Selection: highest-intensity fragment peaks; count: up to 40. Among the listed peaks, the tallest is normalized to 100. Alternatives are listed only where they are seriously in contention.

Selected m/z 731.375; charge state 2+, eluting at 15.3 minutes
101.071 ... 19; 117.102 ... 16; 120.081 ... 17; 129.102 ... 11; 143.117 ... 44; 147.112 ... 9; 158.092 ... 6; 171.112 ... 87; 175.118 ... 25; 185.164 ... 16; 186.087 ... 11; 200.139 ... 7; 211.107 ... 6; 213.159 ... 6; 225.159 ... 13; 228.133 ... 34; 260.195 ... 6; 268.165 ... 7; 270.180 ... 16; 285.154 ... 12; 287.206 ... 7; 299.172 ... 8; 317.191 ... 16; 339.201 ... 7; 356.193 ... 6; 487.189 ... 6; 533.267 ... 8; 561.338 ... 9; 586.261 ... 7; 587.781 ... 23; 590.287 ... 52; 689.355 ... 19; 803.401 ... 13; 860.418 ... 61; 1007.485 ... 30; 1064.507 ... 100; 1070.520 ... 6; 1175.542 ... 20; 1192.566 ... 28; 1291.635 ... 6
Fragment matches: {"y1 +R": 175.118, "y3 +AA": 317.191, "y5 +SE": 533.267, "y6 +G": 590.287, "y7 +V": 689.355, "y8 +N": 803.401, "y9 +G": 860.418, "y10 +F": 1007.485, "y11 +G": 1064.507, "y12 +Q": 1192.566, "y13 +V": 1291.635, "b2 +VA": 171.112, "b3 +V": 270.180, "y1-NH3": 158.092, "y12-NH3": 1175.542, "y12-H2O^2": 587.781, "a2": 143.117, "int. QG": 186.087, "int. VQ-CO": 200.139, "int. VQ": 228.133, "int. VQG": 285.154, "int. AVQ": 299.172, "int. AVQG": 356.193, "Q immonium": 101.071, "F immonium": 120.081}
Proposed sequence: VAVQGFGNVGSEAAR, almost certain
Modified residues: none | Elemental formula: C62H100N20O21 | Explained intensity: 84% | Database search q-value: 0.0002 | Precursor neutral mass: 1460.735 Da

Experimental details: Protein digestion was performed with trypsin. How were the spectra acquired? On Q Exactive HF, using HCD.